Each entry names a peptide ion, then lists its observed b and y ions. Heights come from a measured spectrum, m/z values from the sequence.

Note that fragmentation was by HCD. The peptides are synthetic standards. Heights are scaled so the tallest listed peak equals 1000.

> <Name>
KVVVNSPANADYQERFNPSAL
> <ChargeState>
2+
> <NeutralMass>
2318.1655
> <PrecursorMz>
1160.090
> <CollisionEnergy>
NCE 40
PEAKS
(132.102 52) y1
(203.139 46) y2
(228.171 397) b2
(290.171 50) y3
(327.239 757) b3
(387.224 358) y4
(426.307 395) b4
(540.350 88) b5
(627.382 127) b6
(804.436 394) y7
(933.479 143) y8
(1061.537 157) y9
(1224.601 1000) y10
(1339.628 155) y11
(1410.665 109) y12

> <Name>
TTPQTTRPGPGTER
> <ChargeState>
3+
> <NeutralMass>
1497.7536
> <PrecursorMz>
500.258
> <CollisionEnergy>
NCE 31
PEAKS
(203.103 106) b2
(357.182 6) y7²⁺
(435.233 11) y8²⁺
(485.757 43) y9²⁺
(536.281 336) y10²⁺
(559.283 5) y5
(600.310 267) y11²⁺
(648.836 1000) y12²⁺
(699.360 7) y13²⁺
(713.358 34) y7

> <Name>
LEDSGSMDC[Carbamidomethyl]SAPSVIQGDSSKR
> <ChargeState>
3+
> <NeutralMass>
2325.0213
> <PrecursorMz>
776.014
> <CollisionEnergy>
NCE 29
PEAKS
(175.119 355) y1
(243.134 581) b2
(358.161 281) b3
(389.196 101) y7²⁺
(477.278 219) y4
(587.315 651) y11²⁺
(622.833 156) y12²⁺
(649.326 563) y6
(666.349 141) y13²⁺
(746.365 411) y14²⁺
(777.385 732) y7
(803.878 376) y15²⁺
(869.398 158) y16²⁺
(890.469 617) y8
(912.914 302) y17²⁺
(941.425 260) y18²⁺
(984.941 326) y19²⁺
(1042.455 628) y20²⁺
(1173.622 1000) y11
(1244.659 171) y12

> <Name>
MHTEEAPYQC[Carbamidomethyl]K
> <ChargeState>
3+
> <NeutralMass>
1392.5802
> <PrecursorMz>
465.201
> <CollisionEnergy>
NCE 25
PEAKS
(147.113 30) y1
(269.107 91) b2
(307.143 54) y2
(314.623 48) b5²⁺
(348.163 1000) y5²⁺
(350.142 45) b6²⁺
(370.154 30) b3
(383.681 37) y6²⁺
(398.668 27) b7²⁺
(435.202 85) y3
(499.197 69) b4
(598.265 230) y4
(628.240 369) b5
(695.318 566) y5
(699.277 290) b6
(766.355 22) y6

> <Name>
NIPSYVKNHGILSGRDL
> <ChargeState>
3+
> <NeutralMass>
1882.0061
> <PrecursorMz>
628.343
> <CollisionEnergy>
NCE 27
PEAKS
(132.102 75) y1
(228.134 133) b2
(247.129 12) y2
(460.251 14) y4
(541.291 27) y10²⁺
(547.283 89) y5
(605.339 26) y11²⁺
(654.873 25) y12²⁺
(660.367 74) y6
(736.404 81) y13²⁺
(773.452 23) y7
(779.920 99) y14²⁺
(828.447 1000) y15²⁺
(830.473 56) y8
(967.532 31) y9
(1081.575 34) y10
(1209.670 24) y11

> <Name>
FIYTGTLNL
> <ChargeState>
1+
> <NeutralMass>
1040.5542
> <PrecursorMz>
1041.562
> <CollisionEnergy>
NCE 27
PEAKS
(246.145 513) y2
(261.160 1000) b2
(359.229 211) y3
(424.223 569) b3
(460.277 152) y4
(517.298 244) y5
(525.271 460) b4
(582.292 344) b5
(618.346 666) y6
(683.340 867) b6
(781.409 775) y7
(796.424 424) b7
(910.467 303) b8

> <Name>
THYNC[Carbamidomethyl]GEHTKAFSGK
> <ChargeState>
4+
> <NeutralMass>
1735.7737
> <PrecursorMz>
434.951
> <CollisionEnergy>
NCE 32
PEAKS
(147.113 224) y1
(204.134 309) y2
(219.621 59) y4²⁺
(239.114 1000) b2
(255.140 14) y5²⁺
(258.614 73) b4²⁺
(291.166 643) y3
(292.496 100) y8³⁺
(319.187 12) y6²⁺
(338.629 18) b5²⁺
(354.517 12) y10³⁺
(369.711 62) y7²⁺
(402.177 330) b3
(407.861 17) y11³⁺
(433.856 20) b11³⁺
(438.235 638) y4
(438.240 638) y8²⁺
(482.879 12) b12³⁺
(500.191 45) b8²⁺
(502.762 89) y9²⁺
(509.272 297) y5
(516.220 180) b4
(531.272 356) y10²⁺
(545.916 21) y14³⁺
(550.714 18) b9²⁺
(611.288 279) y11²⁺
(614.762 41) b10²⁺
(637.367 126) y6
(668.309 199) y12²⁺
(733.272 56) b6
(738.414 186) y7
(862.315 66) b7
(875.473 47) y8

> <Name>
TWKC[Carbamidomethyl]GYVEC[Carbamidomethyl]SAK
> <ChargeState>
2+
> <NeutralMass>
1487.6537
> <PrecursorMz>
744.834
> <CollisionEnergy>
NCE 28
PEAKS
(147.113 51) y1
(218.150 38) y2
(288.134 394) b2
(305.182 39) y3
(416.229 54) b3
(465.213 115) y4
(537.223 14) y9²⁺
(576.260 181) b4
(594.255 134) y5
(601.271 1000) y10²⁺
(693.324 99) y6
(694.310 158) y11²⁺
(796.345 41) b6
(856.387 50) y7
(895.413 35) b7
(913.408 364) y8
(1024.456 22) b8
(1073.439 814) y9
(1184.486 21) b9
(1201.534 405) y10
(1342.555 29) b11

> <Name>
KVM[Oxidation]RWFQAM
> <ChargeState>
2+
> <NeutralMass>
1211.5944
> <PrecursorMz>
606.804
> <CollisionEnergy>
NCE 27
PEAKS
(150.058 222) y1
(221.095 205) y2
(228.171 64) b2
(349.154 91) y3
(375.206 22) b3
(432.731 69) b6²⁺
(496.222 40) y4
(496.760 757) b7²⁺
(531.307 80) b4
(532.279 1000) b8²⁺
(838.403 92) y6
(864.455 244) b6
(985.438 330) y7
(992.513 147) b7
(1063.551 78) b8
(1084.507 282) y8

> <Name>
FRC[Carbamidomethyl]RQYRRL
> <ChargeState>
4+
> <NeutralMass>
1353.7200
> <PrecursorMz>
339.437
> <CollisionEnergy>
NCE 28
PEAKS
(288.203 339) y2
(304.177 395) b2
(304.187 395) y4²⁺
(310.658 361) b4²⁺
(351.191 1000) y7³⁺
(356.515 242) b7³⁺
(368.217 875) y5²⁺
(374.687 340) b5²⁺
(408.549 181) b8³⁺
(456.219 381) b6²⁺
(534.269 235) b7²⁺

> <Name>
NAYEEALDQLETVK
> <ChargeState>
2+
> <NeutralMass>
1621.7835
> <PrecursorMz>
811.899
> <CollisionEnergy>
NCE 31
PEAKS
(147.113 249) y1
(186.087 786) b2
(246.181 107) y2
(347.229 413) y3
(349.151 1000) b3
(476.271 364) y4
(478.193 143) b4
(589.356 256) y5
(607.236 65) b5
(678.273 85) b6
(717.414 287) y6
(791.357 25) b7
(832.441 596) y7
(945.525 507) y8
(1016.562 578) y9
(1034.443 62) b9
(1145.605 562) y10
(1274.647 453) y11
(1437.711 213) y12

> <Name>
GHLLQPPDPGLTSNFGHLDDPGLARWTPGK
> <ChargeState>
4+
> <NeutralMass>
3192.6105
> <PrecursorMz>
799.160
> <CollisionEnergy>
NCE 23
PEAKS
(147.113 18) y1
(195.088 121) b2
(204.134 9) y2
(301.187 45) y3
(308.172 212) b3
(323.687 10) b6²⁺
(421.256 135) b4
(541.809 400) y10²⁺
(549.314 482) b5
(563.306 10) b11²⁺
(589.637 14) y16³⁺
(599.322 21) y11²⁺
(613.830 11) b12²⁺
(627.652 11) y17³⁺
(646.367 22) b6
(656.662 17) y18³⁺
(656.836 9) y12²⁺
(690.345 31) y19³⁺
(713.378 24) y13²⁺
(714.367 23) b14²⁺
(779.398 220) y22³⁺
(781.907 26) y14²⁺
(787.902 30) b15²⁺
(793.729 69) b23³⁺
(810.418 43) y15²⁺
(816.412 13) b16²⁺
(858.447 55) b8
(869.442 32) b25³⁺
(882.442 1000) y25³⁺
(883.952 26) y16²⁺
(925.128 31) y26³⁺
(941.484 19) b18²⁺
(984.490 41) y18²⁺
(1000.517 32) y28³⁺
(1012.521 31) b10
(1035.014 52) y19²⁺
(1056.511 87) b20²⁺
(1082.611 42) y10
(1168.593 50) y22²⁺
(1274.633 16) y24²⁺
(1323.159 22) y25²⁺